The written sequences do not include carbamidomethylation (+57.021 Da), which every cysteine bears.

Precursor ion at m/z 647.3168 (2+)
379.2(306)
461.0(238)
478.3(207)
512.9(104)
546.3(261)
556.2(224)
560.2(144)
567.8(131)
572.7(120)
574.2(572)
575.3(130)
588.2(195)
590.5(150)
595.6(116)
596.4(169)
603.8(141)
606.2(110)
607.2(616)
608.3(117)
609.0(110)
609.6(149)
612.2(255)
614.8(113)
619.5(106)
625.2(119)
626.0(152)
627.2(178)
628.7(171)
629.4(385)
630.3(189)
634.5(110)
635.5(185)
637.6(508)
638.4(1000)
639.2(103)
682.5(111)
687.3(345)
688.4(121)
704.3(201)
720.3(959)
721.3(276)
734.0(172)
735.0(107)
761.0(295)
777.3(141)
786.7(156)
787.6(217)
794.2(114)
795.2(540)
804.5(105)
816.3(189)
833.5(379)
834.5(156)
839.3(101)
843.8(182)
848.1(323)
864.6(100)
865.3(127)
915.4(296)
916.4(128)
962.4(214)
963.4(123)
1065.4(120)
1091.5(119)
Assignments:
379.2 y3
461.0 b4
478.3 y4
556.2 b5-H2O
574.2 b5
575.3 b5 M+1
603.8 y10(2+)
607.2 y5
608.3 y5 M+1
638.4 prec-H2O(2+)
687.3 b6
688.4 b6 M+1
720.3 y6
721.3 y6 M+1
816.3 b7
833.5 y7
834.5 y7 M+1
915.4 b8
916.4 b8 M+1
962.4 y8
963.4 y8 M+1
1091.5 y9
Best candidate: SDEEIIEVTMK
Match confidence: 99%
Calculated mass: 1292.6170 Da | Precursor error: +1.6 ppm | Taxon: Ceratopteris richardii | Measured neutral mass: 1292.619 Da

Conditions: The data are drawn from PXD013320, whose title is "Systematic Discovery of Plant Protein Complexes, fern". The sample was obtained from Ceratopteris richardii. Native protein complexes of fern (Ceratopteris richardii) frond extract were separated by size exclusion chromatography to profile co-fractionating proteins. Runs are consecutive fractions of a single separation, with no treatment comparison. Sample details: run type: fraction series; material: frond extract; extract: native extract, size exclusion chromatography. The protease here was trypsin. Tandem mass spectra were obtained on Orbitrap Fusion. Fragment m/z values are accurate only to about 0.5.